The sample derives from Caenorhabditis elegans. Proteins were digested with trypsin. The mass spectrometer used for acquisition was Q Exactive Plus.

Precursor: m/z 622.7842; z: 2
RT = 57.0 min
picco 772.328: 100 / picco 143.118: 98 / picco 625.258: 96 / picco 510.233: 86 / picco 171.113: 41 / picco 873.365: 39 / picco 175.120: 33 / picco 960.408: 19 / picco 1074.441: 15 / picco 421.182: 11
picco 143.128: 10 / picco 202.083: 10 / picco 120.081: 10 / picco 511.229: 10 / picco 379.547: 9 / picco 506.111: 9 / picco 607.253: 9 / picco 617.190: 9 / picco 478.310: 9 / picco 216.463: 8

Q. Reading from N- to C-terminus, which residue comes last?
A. R (arginine).

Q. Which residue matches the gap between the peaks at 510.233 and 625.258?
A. The gap amounts to 115.025; the matching residue is asparagine (N) with deamidation at residue mass 115.027.

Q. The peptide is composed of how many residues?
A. 11 amino acid residues.

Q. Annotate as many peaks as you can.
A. 175.12 (y1) | 510.23 (y4) | 625.26 (y5) | 772.33 (y6) | 960.41 (y8) | 1074.44 (y9) | 171.11 (b2) | 607.25 (y5-H2O) | 143.12 (a2) | 202.08 (int(NS)) | 120.08 (imm. F)

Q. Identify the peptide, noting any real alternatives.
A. GLNSTFN(deam)GYDR (0.99)

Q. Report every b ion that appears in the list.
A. b2.